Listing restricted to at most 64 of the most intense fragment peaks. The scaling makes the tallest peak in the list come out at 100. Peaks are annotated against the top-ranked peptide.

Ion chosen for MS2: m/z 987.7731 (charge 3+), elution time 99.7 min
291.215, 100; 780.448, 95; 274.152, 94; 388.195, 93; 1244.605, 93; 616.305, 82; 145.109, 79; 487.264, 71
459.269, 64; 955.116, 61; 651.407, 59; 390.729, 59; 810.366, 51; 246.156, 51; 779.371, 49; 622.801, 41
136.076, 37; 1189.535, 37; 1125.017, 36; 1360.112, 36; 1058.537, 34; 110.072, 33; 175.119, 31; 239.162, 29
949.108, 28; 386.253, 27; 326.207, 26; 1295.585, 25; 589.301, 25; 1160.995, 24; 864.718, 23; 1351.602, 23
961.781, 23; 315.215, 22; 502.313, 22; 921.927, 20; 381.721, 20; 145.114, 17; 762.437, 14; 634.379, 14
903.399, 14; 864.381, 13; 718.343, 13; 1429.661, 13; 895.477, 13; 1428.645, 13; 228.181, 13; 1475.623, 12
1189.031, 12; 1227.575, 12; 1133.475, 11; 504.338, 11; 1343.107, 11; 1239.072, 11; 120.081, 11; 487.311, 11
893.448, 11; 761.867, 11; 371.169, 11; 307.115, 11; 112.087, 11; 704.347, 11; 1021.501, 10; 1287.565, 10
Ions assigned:
| m/z | ion |
|---|---|
| 291.215 | y1 |
| 504.338 | y3 |
| 651.407 | y4 |
| 326.207 | y4²⁺ |
| 780.448 | y5 |
| 390.729 | y5²⁺ |
| 895.477 | y6 |
| 1058.537 | y7 |
| 1244.605 | y9 |
| 622.801 | y9²⁺ |
| 1287.565 | y19²⁺ |
| 274.152 | b1 |
| 388.195 | b2 |
| 487.264 | b3 |
| 616.305 | b4 |
| 779.371 | b5 |
| 1021.501 | b7 |
| 589.301 | b8²⁺ |
| 718.343 | b10²⁺ |
| 487.311 | y3-NH3 |
| 634.379 | y4-NH3 |
| 762.437 | y5-H2O |
| 381.721 | y5-H2O²⁺ |
| 1227.575 | y9-NH3 |
| 1428.645 | y11-H3PO4 |
| 921.927 | y14-H3PO4²⁺ |
| 1189.031 | y18-H3PO4²⁺ |
| 1295.585 | y20-H3PO4²⁺ |
| 371.169 | b2-NH3 |
| 810.366 | b12-H3PO4²⁺ |
| 903.399 | b14-H3PO4²⁺ |
| 246.156 | a1 |
| 459.269 | a3 |
| 955.116 | p-H3PO4³⁺ |
| 112.087 | immonium R-NH3 |
| 120.081 | immonium F |
| 136.076 | immonium Y |
| 145.109 | cleaved tag |
| 1429.661 | y11-H3PO4+i |
Candidates: {"[+144.1021]-ENVEYIEREES[+79.9663]DGEYDEFGRK[+144.1021]": 0.99}
Elemental formula: C118[13C]6H186N31[15N]2O49P
Calculated monoisotopic mass: 2960.2957 Da
Precursor error: +0.6 ppm
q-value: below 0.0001
Protein match: Zinc finger Ran-binding domain-containing protein 2 (Zranb2, Q9R020)
Neutral mass: 2960.297 Da

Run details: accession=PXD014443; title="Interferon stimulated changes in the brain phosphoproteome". Source species: Mus musculus. Peptides were generated by digestion with trypsin. The mass spectrometer used for acquisition was Q Exactive.